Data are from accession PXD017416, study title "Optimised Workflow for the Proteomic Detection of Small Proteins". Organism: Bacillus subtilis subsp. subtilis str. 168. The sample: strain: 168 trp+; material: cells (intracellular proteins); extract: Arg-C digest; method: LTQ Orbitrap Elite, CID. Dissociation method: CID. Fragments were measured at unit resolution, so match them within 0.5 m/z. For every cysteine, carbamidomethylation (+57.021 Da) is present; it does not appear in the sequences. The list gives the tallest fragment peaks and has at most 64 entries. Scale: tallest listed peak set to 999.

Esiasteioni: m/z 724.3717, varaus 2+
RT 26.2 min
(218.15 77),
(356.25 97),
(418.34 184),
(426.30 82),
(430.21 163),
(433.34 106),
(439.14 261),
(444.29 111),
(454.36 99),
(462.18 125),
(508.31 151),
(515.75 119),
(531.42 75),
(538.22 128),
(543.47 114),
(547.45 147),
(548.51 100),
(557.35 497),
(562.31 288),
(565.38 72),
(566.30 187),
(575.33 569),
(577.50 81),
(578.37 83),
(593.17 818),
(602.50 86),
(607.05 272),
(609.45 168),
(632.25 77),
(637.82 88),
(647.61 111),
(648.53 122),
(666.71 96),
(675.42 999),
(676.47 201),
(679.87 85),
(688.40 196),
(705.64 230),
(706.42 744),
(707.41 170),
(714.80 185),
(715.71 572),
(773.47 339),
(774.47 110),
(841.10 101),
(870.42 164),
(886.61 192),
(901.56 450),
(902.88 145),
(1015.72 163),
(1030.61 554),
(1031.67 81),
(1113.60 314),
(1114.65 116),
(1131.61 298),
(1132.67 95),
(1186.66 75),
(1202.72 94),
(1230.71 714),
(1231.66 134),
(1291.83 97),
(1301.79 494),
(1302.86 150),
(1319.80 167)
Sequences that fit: {"RFEELPEETVAK": 0.99}
Chemical formula: C64H102N16O22
Theoretical neutral mass: 1446.7355 Da
Error: -4.6 ppm
Intensity explained: 49%
Bond coverage: 10 of 11
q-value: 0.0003
Protein: Iron-sulfur cluster carrier protein (salA, P50863)
Residues: 77-88
Species: Bacillus subtilis
Precursor neutral mass: 1446.729 Da
Specificity: one end was not made by the enzyme
Peak annotations:
y2	218.15
y4	418.34
b3	433.34
y9++	508.31
y5	547.45
b4	562.31
b5	675.42
y6	676.47
precursor-H2O++	715.71
y7	773.47
y7 M+1	774.47
y8	886.61
b7	901.56
y9	1015.72
b8	1030.61
b8 M+1	1031.67
b9-H2O	1113.60
b9	1131.61
b9 M+1	1132.67
a10	1202.72
b10	1230.71
b10 M+1	1231.66
y11	1291.83
b11	1301.79
b11 M+1	1302.86